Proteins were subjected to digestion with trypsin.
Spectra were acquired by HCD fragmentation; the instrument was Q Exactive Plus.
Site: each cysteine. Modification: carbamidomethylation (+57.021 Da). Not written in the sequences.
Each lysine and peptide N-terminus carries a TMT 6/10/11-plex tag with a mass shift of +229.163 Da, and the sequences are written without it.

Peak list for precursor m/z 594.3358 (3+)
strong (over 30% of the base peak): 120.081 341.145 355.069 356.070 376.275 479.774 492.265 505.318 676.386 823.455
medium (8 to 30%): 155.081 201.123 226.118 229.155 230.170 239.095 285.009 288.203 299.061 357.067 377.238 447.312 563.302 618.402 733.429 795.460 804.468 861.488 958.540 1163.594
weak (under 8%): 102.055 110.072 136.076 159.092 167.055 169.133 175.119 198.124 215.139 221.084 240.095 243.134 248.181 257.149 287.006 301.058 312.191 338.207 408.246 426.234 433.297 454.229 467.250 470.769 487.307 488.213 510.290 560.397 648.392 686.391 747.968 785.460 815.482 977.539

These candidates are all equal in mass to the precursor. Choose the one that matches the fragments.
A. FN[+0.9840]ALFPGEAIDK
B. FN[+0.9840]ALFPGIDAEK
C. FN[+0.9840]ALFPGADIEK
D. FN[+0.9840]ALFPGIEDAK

Candidate C: FN[+0.9840]ALFPGADIEK. Matches (b and y ions) = 11 for A, 12 for B, 14 for C and 12 for D.

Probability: 0.99
Marked peaks: imm(E) (102.06), imm(F) (120.08), internal PG (155.08), internal IE-CO (215.14), internal PGA (226.12), tag ion (230.17), internal IE (243.13), internal PGAD (341.15), y1 (376.28), b1 (377.24), internal PGADI (454.23), y7-H2O 2+ (470.77), y7 2+ (479.77), y2-H2O (487.31), b2 (492.27), y2 (505.32), b3 (563.30), y3 (618.40), a4 (648.39), b4 (676.39), y4 (733.43), a5 (795.46), y5 (804.47), b5 (823.46), y6 (861.49), y7 (958.54), b9 (1163.59)